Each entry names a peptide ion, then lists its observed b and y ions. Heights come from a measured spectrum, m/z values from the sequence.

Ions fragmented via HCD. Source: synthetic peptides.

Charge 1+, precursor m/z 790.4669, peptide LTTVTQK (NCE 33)
MZ = 147.113 h = 160 label = y1 | MZ = 215.139 h = 100 label = b2 | MZ = 275.171 h = 230 label = y2 |
MZ = 316.187 h = 140 label = b3 | MZ = 376.219 h = 999 label = y3 | MZ = 415.255 h = 100 label = b4 |
MZ = 475.287 h = 250 label = y4 | MZ = 516.303 h = 130 label = b5 | MZ = 576.335 h = 240 label = y5 |
MZ = 677.383 h = 80 label = y6

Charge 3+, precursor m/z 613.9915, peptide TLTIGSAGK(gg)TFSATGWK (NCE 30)
MZ = 147.113 h = 280 label = y1 | MZ = 215.139 h = 999 label = b2 | MZ = 316.187 h = 190 label = b3 |
MZ = 333.192 h = 80 label = y2 | MZ = 390.214 h = 200 label = y3 | MZ = 472.264 h = 30 label = b9²⁺ |
MZ = 491.261 h = 220 label = y4 | MZ = 562.298 h = 200 label = y5 | MZ = 570.296 h = 90 label = y9²⁺ |
MZ = 598.807 h = 200 label = y10²⁺ | MZ = 634.325 h = 160 label = y11²⁺ | MZ = 644.361 h = 30 label = b7 |
MZ = 649.330 h = 669 label = y6 | MZ = 677.841 h = 230 label = y12²⁺ | MZ = 706.352 h = 839 label = y13²⁺ |
MZ = 754.391 h = 70 label = b15²⁺ | MZ = 762.894 h = 300 label = y14²⁺ | MZ = 796.399 h = 549 label = y7 |
MZ = 813.418 h = 649 label = y15²⁺ | MZ = 897.446 h = 739 label = y8 | MZ = 1139.584 h = 70 label = y9 |
MZ = 1196.606 h = 240 label = y10 | MZ = 1267.643 h = 90 label = y11 | MZ = 1411.696 h = 150 label = y13

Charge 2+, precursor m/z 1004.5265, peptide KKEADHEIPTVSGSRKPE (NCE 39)
MZ = 245.113 h = 90 label = y2 | MZ = 257.197 h = 90 label = b2 | MZ = 373.208 h = 50 label = y3 |
MZ = 386.240 h = 30 label = b3 | MZ = 457.277 h = 40 label = b4 | MZ = 529.309 h = 30 label = y4 |
MZ = 572.304 h = 140 label = b5 | MZ = 668.349 h = 50 label = b12²⁺ | MZ = 673.363 h = 60 label = y6 |
MZ = 709.363 h = 80 label = b6 | MZ = 760.395 h = 140 label = y7 | MZ = 818.426 h = 20 label = b15²⁺ |
MZ = 838.405 h = 210 label = b7 | MZ = 859.463 h = 50 label = y8 | MZ = 940.479 h = 20 label = y17²⁺ |
MZ = 951.489 h = 130 label = b8 | MZ = 960.511 h = 60 label = y9 | MZ = 1057.564 h = 999 label = y10 |
MZ = 1170.648 h = 280 label = y11 | MZ = 1299.690 h = 100 label = y12 | MZ = 1436.749 h = 80 label = y13

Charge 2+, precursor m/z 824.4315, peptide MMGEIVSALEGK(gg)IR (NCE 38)
MZ = 175.119 h = 140 label = y1 | MZ = 263.088 h = 250 label = b2 | MZ = 288.203 h = 40 label = y2 |
MZ = 320.110 h = 230 label = b3 | MZ = 449.152 h = 250 label = b4 | MZ = 587.362 h = 330 label = y4 |
MZ = 716.405 h = 200 label = y5 | MZ = 829.489 h = 250 label = y6 | MZ = 900.526 h = 290 label = y7 |
MZ = 987.558 h = 999 label = y8 | MZ = 1086.627 h = 759 label = y9 | MZ = 1199.711 h = 230 label = y10 |
MZ = 1328.753 h = 30 label = y11 | MZ = 1385.775 h = 180 label = y12

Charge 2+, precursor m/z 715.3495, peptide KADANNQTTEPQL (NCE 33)
MZ = 132.102 h = 10 label = y1 | MZ = 200.139 h = 10 label = b2 | MZ = 260.160 h = 150 label = y2 |
MZ = 315.166 h = 30 label = b3 | MZ = 357.213 h = 999 label = y3 | MZ = 371.678 h = 10 label = b7²⁺ |
MZ = 386.203 h = 30 label = b4 | MZ = 422.201 h = 10 label = b8²⁺ | MZ = 486.256 h = 20 label = y4 |
MZ = 500.246 h = 30 label = b5 | MZ = 614.289 h = 40 label = b6 | MZ = 742.348 h = 60 label = b7 |
MZ = 843.396 h = 60 label = b8 | MZ = 944.443 h = 70 label = b9 | MZ = 1073.486 h = 290 label = b10

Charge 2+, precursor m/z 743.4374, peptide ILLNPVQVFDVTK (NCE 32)
MZ = 147.113 h = 40 label = y1 | MZ = 227.175 h = 999 label = b2 | MZ = 248.160 h = 90 label = y2 |
MZ = 340.259 h = 150 label = b3 | MZ = 347.229 h = 60 label = y3 | MZ = 454.302 h = 70 label = b4 |
MZ = 462.256 h = 90 label = y4 | MZ = 516.790 h = 320 label = y9²⁺ | MZ = 573.811 h = 60 label = y10²⁺ |
MZ = 609.324 h = 180 label = y5 | MZ = 708.393 h = 150 label = y6 | MZ = 836.451 h = 180 label = y7 |
MZ = 935.520 h = 70 label = y8 | MZ = 1032.572 h = 609 label = y9 | MZ = 1146.615 h = 200 label = y10 |
MZ = 1259.699 h = 130 label = y11

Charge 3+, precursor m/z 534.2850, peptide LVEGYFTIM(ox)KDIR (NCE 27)
MZ = 175.119 h = 20 label = y1 | MZ = 213.160 h = 270 label = b2 | MZ = 288.203 h = 440 label = y2 |
MZ = 342.202 h = 20 label = b3 | MZ = 403.230 h = 20 label = y3 | MZ = 446.750 h = 30 label = y7²⁺ |
MZ = 520.284 h = 70 label = y8²⁺ | MZ = 531.325 h = 20 label = y4 | MZ = 601.816 h = 40 label = y9²⁺ |
MZ = 630.326 h = 220 label = y10²⁺ | MZ = 678.360 h = 40 label = y5 | MZ = 694.848 h = 999 label = y11²⁺ |
MZ = 744.382 h = 190 label = y12²⁺ | MZ = 791.444 h = 30 label = y6 | MZ = 892.492 h = 50 label = y7 |
MZ = 1039.560 h = 30 label = y8